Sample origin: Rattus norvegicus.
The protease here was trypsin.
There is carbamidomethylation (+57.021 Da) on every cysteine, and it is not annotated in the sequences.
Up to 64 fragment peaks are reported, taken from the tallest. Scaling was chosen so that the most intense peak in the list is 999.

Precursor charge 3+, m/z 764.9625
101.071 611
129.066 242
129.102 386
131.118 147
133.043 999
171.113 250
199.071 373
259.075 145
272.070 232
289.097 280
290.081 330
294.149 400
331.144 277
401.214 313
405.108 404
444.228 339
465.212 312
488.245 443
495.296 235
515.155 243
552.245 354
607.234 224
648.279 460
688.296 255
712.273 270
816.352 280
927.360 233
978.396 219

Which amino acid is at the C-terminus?
K (lysine).

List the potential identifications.
LGLCEDQCQM(ox)DSQCSGNM(ox)K [99%]

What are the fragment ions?
101.071 (immonium Q); 129.102 (y(1)-H2O); 133.043 (immonium C(cam)); 171.113 (b(2)); 294.149 (y(2)); 331.144 (GLC internal); 401.214 (y(4)-CH4SO); 405.108 (CED internal); 444.228 (b(4)); 465.212 (y(4)); 488.245 (y(5)-CH4SO); 552.245 (y(5)); 648.279 (y(6)-CH4SO); 688.296 (b(6)); 712.273 (y(6)); 816.352 (b(7)); 927.360 (y(8)); 978.396 (y(9)-CH4SO)

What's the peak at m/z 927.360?
The peak at m/z 927.360 comes from y(8), that is, the last 8 residues (SQCSGNMK), charge 1+.

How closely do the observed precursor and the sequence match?
Calculated m/z 764.9601 implies an error of +3.1 ppm.

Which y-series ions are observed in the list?
y2, y4, y5, y6 and y8.

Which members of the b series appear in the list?
b2, b4, b6 and b7.